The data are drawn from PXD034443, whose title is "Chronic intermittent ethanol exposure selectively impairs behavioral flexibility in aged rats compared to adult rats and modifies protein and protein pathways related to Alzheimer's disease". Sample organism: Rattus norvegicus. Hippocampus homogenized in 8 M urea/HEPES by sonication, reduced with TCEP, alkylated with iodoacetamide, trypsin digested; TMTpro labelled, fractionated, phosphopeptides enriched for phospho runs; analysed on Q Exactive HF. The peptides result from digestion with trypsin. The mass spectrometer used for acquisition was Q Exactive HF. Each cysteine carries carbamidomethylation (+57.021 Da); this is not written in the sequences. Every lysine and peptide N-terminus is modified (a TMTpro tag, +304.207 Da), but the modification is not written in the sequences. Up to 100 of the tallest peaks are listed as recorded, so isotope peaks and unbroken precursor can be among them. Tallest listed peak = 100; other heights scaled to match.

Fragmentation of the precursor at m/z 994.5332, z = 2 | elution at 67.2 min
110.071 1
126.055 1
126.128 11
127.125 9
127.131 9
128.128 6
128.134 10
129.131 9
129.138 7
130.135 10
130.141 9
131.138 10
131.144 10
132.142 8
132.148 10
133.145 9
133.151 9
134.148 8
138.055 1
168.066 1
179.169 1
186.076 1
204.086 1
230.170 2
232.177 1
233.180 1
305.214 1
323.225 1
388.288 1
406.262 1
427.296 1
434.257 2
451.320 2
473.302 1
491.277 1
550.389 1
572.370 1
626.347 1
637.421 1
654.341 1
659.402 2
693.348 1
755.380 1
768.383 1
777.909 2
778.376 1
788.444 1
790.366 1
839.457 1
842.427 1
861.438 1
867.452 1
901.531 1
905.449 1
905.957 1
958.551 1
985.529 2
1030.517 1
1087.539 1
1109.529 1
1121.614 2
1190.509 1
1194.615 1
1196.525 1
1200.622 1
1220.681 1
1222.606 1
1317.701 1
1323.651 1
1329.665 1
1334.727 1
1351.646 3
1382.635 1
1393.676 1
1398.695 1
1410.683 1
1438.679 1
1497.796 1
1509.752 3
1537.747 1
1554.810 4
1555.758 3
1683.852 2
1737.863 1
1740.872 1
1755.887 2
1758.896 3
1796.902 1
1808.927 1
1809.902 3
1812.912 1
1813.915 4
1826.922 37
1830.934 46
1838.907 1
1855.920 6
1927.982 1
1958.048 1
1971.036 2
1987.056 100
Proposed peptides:
- EGYNVYGIESVK + a sodium ion in place of a proton (+21.982 Da) (site open) - 0.40
Precursor neutral mass: 1987.052 Da
Peaks accounted for:
451.320 y1
550.389 y2
637.421 y3
788.444 y4
901.531 y5
958.551 y6
1121.614 y7
1220.681 y8
1334.727 y9
1497.796 y10
1554.810 y11
777.909 y11 2+
434.257 b1
491.277 b2
654.341 b3
768.383 b4
867.452 b5
1030.517 b6
1087.539 b7
1200.622 b8
1351.646 b9
1438.679 b10
1537.747 b11
1317.701 y9-NH3
406.262 a1
626.347 a3
839.457 a5
1323.651 a9
1410.683 a10
1509.752 a11
985.529 parent-H2O 2+
305.214 intact tag
126.128 tag reporter
127.125 tag reporter
127.131 tag reporter
128.128 tag reporter
128.134 tag reporter
129.131 tag reporter
129.138 tag reporter
130.135 tag reporter
130.141 tag reporter
131.138 tag reporter
131.144 tag reporter
132.142 tag reporter
132.148 tag reporter
133.145 tag reporter
133.151 tag reporter
134.148 tag reporter